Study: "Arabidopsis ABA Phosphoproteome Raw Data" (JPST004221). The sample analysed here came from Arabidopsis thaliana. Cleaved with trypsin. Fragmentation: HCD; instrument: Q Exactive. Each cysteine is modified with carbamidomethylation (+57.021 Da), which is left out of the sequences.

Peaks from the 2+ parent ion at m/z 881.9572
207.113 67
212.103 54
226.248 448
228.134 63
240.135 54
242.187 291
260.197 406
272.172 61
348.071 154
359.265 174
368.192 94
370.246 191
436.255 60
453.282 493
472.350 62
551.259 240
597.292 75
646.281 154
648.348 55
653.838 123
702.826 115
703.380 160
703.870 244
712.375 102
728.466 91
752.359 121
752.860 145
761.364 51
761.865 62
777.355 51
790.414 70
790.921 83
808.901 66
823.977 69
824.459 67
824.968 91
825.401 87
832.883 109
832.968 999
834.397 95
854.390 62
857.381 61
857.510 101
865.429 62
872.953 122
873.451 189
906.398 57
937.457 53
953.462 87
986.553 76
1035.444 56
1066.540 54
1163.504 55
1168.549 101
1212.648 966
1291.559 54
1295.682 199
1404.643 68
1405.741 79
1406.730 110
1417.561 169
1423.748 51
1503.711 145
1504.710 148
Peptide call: LKQT(ph)PEEEQQLVIK (secure, 99%)
Monoisotopic mass: 1761.8914 Da | Precursor error: +4.8 ppm | Explained intensity: 70% | Backbone bonds with an ion: 11 of 13 | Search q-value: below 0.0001 | Protein: UBP1-associated protein 2A (UBA2A, Q9LES2) | Position in protein: 22-35 | Neutral mass: 1761.900 Da
Ion assignments: {"242.187": "b2", "260.197": "y2", "359.265": "y3", "370.246": "b3", "453.282": "b4-H3PO4", "472.350": "y4", "551.259": "b4", "597.292": "b10-H3PO4^2+", "646.281": "b10^2+", "648.348": "y11-H3PO4^2+", "653.838": "b11-H3PO4^2+", "702.826": "b11^2+", "712.375": "y12-H3PO4^2+", "728.466": "y6", "752.359": "b12^2+", "752.860": "b12^2+ iso1", "761.364": "y12^2+", "761.865": "y12^2+ iso1", "777.355": "b6", "808.901": "b13^2+", "832.968": "prec-H3PO4^2+", "857.510": "y7", "872.953": "prec-H2O^2+", "873.451": "prec-H2O^2+ iso1", "906.398": "b7", "937.457": "b8-H3PO4", "986.553": "y8", "1035.444": "b8", "1163.504": "b9", "1212.648": "y10", "1291.559": "b10", "1295.682": "y11-H3PO4", "1404.643": "b11", "1405.741": "b12-H3PO4", "1423.748": "y12-H3PO4", "1503.711": "b12", "1504.710": "b12 iso1"}